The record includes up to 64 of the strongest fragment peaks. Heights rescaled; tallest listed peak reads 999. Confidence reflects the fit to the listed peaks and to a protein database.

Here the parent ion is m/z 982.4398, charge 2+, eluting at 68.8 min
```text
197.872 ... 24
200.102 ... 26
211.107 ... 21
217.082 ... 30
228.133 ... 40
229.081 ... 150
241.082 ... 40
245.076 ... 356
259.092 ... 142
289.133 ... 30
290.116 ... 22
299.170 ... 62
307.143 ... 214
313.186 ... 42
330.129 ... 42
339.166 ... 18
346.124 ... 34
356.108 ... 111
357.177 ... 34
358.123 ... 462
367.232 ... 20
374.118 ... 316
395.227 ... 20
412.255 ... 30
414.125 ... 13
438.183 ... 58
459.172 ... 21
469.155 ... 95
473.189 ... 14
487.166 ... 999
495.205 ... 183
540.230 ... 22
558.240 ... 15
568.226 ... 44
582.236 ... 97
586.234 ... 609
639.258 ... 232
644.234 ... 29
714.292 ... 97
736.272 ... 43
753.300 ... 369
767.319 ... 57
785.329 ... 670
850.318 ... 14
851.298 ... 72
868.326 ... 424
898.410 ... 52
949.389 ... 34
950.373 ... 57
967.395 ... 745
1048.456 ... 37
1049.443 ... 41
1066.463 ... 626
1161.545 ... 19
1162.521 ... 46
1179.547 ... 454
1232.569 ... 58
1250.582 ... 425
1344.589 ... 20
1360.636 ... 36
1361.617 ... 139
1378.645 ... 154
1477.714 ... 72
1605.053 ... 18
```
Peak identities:
200.10	int(QA)
217.08	int(DE-CO)
228.13	int(VQ)
229.08	b2
241.08	int(EE-H2O)
245.08	int(DE)
259.09	int(EE)
289.13	y2-H2O
290.12	y2-NH3
299.17	int(VQA)
307.14	y2
313.19	int(QAL)
330.13	a3
339.17	int(EVQ-H2O)
356.11	int(DEE-H2O)
357.18	int(EVQ)
358.12	b3
374.12	int(DEE)
412.26	int(VQAL)
438.18	y3
459.17	a4
469.16	b4-H2O
473.19	int(DEEV)
487.17	b4
495.21	y4
558.24	a5
568.23	b5-H2O
582.24	y5
586.23	b5
639.26	y6
714.29	b6
736.27	y7-NH3
753.30	y7
767.32	b7-H2O
785.33	b7
850.32	y8-H2O
851.30	y8-NH3
868.33	y8
898.41	b8
949.39	y9-H2O
950.37	y9-NH3
967.40	y9
1048.46	y10-H2O
1049.44	y10-NH3
1066.46	y10
1161.55	y11-H2O
1162.52	y11-NH3
1179.55	y11
1232.57	y12-H2O
1250.58	y12
1360.64	y13-H2O
1361.62	y13-NH3
1378.65	y13
1477.71	y14
Interpretation: (ac)-ADEEVQALVVDNGSGMC(cam)K
Est. probability: 99%
PTMs: acetylation on the N-terminus and carbamidomethylation on C17
Precursor error: -0.6 ppm
Bond coverage: 15 of 17
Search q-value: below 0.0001
Protein: Actin-2 (P53471)
Location: 2-19
Precursor neutral mass: 1962.865 Da
Order not fixed by the main ion series: A1-D2, C17-K18

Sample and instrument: The sample is from Schistosoma mansoni. The sample: material: esophageal fragment of adult worm; time: adult, 45 days after mouse infection. Enzyme: trypsin. MS used: Q Exactive HF.